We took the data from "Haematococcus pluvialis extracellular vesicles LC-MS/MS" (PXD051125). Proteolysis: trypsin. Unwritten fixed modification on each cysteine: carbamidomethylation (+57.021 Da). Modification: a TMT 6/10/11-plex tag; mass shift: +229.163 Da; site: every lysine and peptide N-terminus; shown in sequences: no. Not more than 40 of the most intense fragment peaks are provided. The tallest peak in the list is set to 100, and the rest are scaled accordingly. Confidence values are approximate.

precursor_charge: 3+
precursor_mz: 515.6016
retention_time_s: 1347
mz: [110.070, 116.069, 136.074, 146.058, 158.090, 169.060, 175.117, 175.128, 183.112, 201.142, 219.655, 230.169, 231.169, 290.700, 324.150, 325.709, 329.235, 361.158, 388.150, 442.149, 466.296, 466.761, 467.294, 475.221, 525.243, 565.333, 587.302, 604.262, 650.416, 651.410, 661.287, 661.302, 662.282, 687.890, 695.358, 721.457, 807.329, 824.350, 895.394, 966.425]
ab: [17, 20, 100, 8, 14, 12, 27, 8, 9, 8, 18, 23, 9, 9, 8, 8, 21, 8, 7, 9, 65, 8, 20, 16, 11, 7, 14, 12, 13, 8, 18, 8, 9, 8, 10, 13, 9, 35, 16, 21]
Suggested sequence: VHIAAYGEGNER, probability 99%
Elemental formula: C64[13C]4H106N19[15N]O21 | Monoisotopic mass: 1543.7946 Da | Precursor error: -7.5 ppm | Cleavages seen: 9 of 11 | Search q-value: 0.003
Ions assigned: 110.07 = immonium H; 136.07 = immonium Y; 158.09 = y1-NH3; 175.12 = y1; 230.17 = tag ion; 325.71 = b4 2+; 329.24 = b1; 466.30 = b2; 475.22 = y4; 604.26 = y5; 650.42 = b4; 661.29 = y6; 721.46 = b5; 807.33 = y7-NH3; 824.35 = y7; 895.39 = y8; 966.43 = y9